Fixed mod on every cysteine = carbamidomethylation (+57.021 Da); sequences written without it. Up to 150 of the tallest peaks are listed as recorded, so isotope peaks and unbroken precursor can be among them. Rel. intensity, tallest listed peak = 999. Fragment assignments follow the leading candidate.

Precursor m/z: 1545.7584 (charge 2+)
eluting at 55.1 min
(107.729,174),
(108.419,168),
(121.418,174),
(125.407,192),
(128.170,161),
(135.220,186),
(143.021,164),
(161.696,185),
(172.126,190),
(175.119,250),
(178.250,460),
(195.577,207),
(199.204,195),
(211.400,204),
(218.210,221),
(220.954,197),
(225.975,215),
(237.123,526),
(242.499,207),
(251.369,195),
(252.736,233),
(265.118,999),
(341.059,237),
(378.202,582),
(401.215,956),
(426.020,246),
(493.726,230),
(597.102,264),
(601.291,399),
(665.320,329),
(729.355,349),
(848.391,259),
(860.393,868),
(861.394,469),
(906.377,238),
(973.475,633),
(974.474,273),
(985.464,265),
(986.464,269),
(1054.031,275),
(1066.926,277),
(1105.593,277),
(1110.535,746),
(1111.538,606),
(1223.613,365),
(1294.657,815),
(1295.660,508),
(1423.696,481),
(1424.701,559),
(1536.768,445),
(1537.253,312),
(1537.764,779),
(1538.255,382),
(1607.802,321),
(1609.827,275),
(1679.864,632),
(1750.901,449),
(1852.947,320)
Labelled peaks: 175.119 y1, 237.123 a2, 265.118 b2, 378.202 b3, 401.215 y3, 601.291 y5, 729.355 y6, 860.393 y7, 861.394 y7 iso1, 973.475 y8, 974.474 y8 iso1, 985.464 b9, 986.464 b9 iso1, 1110.535 y9, 1111.538 y9 iso1, 1223.613 y10, 1294.657 y11, 1295.660 y11 iso1, 1423.696 y12, 1424.701 y12 iso1, 1536.768 y13, 1537.764 y13 iso1
Best match: TYIFSASNTPSATAAALEALHIMQAEPER (high, 99%)
PTMs: none | Chemical formula: C135H212N36O45S | Precursor mass error: -3.4 ppm | Bonds covered: 14 of 28 | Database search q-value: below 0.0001 | Precursor neutral mass: 3089.502 Da

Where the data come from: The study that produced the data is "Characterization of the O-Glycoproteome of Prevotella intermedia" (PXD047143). The sample comes from Prevotella intermedia ATCC 25611 = DSM 20706. Sample details: strain: ATCC 25611. Proteolytic enzyme: trypsin. Mass spectrometer: Orbitrap Fusion Lumos.